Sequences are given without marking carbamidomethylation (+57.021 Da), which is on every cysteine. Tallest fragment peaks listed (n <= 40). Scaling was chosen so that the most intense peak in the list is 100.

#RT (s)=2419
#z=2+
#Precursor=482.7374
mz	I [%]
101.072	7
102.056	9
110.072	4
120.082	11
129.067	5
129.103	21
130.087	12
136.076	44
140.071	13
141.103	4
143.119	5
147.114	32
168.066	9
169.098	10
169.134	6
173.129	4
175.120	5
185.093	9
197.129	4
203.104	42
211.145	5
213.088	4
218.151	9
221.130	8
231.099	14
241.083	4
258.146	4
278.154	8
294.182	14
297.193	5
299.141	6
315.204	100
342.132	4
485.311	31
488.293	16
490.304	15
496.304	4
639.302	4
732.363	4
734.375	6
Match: TEEDPVFK, high
Matched intensity: 35%
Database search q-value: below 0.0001
Taxon: Candida albicans
Peak identities: [(102.056, "Imm-E"), (120.082, "Imm-F"), (129.103, "y1-H2O"), (130.087, "y1-NH3"), (147.114, "y1"), (203.104, "a2"), (213.088, "b2-H2O"), (231.099, "b2"), (294.182, "y2"), (342.132, "b3-H2O"), (490.304, "y4"), (734.375, "y6")]

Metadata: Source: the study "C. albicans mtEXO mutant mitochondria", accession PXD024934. The origin of the sample is Candida albicans. Sample details: material: isolated mitochondria; extract: FASP trypsin digest. The peptides come from proteins digested with trypsin. The instrument in this experiment was LTQ Orbitrap Elite; ions were fragmented by HCD.